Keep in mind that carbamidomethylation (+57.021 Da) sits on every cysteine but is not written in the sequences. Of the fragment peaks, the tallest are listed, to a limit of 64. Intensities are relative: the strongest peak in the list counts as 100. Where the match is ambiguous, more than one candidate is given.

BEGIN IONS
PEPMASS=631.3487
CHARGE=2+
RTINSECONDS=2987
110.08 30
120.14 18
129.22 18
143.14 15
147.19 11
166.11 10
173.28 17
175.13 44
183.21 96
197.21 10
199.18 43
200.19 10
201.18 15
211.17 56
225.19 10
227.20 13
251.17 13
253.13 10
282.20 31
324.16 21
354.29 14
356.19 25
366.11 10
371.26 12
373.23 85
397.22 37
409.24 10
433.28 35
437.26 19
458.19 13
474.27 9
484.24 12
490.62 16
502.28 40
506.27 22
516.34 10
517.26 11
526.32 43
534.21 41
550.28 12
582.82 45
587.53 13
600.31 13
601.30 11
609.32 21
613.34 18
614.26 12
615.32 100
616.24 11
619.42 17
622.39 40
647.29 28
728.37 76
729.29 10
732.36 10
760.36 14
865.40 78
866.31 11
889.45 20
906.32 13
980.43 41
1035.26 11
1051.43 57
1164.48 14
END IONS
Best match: PLADHLLEPTR
P(correct): 99%
Modifications: none; Molecular formula: C56H92N16O17; Calculated mass: 1260.6826 Da; Intensity explained: 70%; Cleavages seen: 9 of 10; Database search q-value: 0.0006; Precursor neutral mass: 1260.683 Da; Residues the ladder does not order: P9-T10
Annotated peaks: 175.13 [y1], 373.23 [y3], 502.28 [y4], 615.32 [y5], 728.37 [y6], 865.40 [y7], 433.28 [y7^2+], 980.43 [y8], 1051.43 [y9], 526.32 [y9^2+], 1164.48 [y10], 582.82 [y10^2+], 211.17 [b2], 282.20 [b3], 397.22 [b4], 534.21 [b5], 647.29 [b6], 324.16 [b6^2+], 760.36 [b7], 889.45 [b8], 356.19 [y3-17], 484.24 [y4-18], 183.21 [a2], 506.27 [a5], 622.39 [p-18^2+], 110.08 [imm H], 616.24 [y5 13C], 729.29 [y6 13C], 866.31 [y7 13C]

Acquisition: The sample was sourced from Salmonella phage SPN3US. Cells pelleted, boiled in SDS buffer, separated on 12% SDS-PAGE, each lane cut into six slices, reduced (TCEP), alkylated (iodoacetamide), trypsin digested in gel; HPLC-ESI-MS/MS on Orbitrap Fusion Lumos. Sample conditions: material: cells; medium: M9CA medium with glucose. Protease for the digest: trypsin. MS/MS acquired on Orbitrap Fusion Lumos. Expect fragment mass errors of up to 0.5 m/z.